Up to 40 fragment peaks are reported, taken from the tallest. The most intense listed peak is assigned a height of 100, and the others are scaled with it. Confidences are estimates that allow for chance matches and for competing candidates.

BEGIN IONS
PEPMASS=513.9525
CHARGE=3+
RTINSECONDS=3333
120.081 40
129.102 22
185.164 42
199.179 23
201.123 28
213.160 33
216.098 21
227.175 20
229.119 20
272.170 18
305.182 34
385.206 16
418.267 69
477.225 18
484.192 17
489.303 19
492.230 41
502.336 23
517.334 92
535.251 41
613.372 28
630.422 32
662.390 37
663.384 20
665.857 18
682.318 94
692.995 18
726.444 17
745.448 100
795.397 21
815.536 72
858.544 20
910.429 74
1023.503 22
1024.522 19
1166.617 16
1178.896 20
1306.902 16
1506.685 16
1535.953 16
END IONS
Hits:
  KYQDFLDIVLSAK - firm, 99%
Modifications: none
Formula: C72H114N16O21
Intensity explained: 58%
Bond coverage: 7 of 12
Measured neutral mass: 1538.836 Da
Order not shown by the fragments: K1-D4, S11-K13
Peaks accounted for: 305.182 = y3, 418.267 = y4, 517.334 = y5, 630.422 = y6, 745.448 = y7, 535.251 = b4, 682.318 = b5, 795.397 = b6, 910.429 = b7, 1023.503 = b8, 129.102 = y1-H2O, 201.123 = y2-NH3, 185.164 = int(IV-CO), 213.160 = int(IV), 229.119 = int(LD), 120.081 = imm. F

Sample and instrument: Conditions of this sample: run type: standard. Precursor fragmentation: HCD. These are synthetic peptides, not a digest.